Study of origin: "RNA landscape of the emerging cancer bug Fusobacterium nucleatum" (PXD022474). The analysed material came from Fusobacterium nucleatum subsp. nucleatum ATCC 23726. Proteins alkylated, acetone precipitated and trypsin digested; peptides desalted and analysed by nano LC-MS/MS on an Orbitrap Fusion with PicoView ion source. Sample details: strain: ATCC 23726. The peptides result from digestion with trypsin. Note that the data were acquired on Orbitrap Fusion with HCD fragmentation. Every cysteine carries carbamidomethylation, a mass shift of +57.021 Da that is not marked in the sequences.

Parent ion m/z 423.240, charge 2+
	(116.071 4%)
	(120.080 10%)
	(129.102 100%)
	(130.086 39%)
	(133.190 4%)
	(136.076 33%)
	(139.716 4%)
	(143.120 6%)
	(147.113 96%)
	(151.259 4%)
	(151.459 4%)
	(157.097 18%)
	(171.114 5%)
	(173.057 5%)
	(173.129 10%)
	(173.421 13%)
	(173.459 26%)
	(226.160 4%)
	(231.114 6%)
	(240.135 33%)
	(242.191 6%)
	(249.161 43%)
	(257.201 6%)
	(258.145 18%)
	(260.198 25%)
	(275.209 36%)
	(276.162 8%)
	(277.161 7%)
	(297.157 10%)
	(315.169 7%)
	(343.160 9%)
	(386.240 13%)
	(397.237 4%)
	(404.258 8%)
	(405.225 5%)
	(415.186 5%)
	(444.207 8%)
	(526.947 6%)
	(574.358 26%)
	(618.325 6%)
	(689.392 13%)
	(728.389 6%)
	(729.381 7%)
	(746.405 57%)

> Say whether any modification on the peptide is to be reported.
No modification to report.

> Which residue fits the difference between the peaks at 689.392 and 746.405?
The interval measures 57.013 and matches glycine (G), residue mass 57.021.

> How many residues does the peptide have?
A total of 8 residues.

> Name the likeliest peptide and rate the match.
VGDGIEKK
Match confidence: 0.99

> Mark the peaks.
147.113 -> y1 | 275.209 -> y2 | 404.258 -> y3 | 574.358 -> y5 | 689.392 -> y6 | 746.405 -> y7 | 157.097 -> b2 | 130.086 -> y1-17 | 386.240 -> y3-18 | 728.389 -> y7-18 | 729.381 -> y7-17 | 129.102 -> a2 | 143.120 -> int GI-28 | 171.114 -> int GI | 173.057 -> int GD | 240.135 -> int EK-18 | 258.145 -> int EK | 343.160 -> int GDGI | 415.186 -> int DGIE

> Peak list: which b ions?
b2.

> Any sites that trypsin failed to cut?
1: after K7.